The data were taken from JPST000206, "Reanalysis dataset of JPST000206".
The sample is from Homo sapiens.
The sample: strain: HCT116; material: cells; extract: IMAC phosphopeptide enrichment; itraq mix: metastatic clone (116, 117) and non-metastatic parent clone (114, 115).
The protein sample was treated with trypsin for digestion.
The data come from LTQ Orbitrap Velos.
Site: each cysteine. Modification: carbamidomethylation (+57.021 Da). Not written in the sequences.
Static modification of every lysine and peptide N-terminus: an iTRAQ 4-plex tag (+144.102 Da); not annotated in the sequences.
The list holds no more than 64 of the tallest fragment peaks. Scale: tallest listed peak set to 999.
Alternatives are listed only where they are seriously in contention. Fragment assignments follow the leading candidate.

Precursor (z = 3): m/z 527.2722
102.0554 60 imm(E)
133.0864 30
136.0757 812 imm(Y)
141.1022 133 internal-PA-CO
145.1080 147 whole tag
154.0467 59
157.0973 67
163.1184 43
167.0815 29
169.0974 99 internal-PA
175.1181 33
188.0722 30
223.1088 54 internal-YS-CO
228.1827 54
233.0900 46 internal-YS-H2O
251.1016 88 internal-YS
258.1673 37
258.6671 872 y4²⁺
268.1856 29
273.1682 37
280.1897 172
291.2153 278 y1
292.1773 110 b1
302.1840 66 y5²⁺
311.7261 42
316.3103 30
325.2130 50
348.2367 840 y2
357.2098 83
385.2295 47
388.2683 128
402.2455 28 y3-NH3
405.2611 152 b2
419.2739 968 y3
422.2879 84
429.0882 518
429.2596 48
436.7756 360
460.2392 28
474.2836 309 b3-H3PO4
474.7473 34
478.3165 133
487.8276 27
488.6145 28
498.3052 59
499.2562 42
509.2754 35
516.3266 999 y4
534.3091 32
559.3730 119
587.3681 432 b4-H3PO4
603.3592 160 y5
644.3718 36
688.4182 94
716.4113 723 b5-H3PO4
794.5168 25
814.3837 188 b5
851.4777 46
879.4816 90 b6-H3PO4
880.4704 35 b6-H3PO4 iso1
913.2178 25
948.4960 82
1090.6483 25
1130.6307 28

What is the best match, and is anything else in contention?
FLS[+79.9663]LEYSPAGK, near certain, 99%

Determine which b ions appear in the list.
b1, b2 and b5.

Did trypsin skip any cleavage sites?
Missed sites: 0.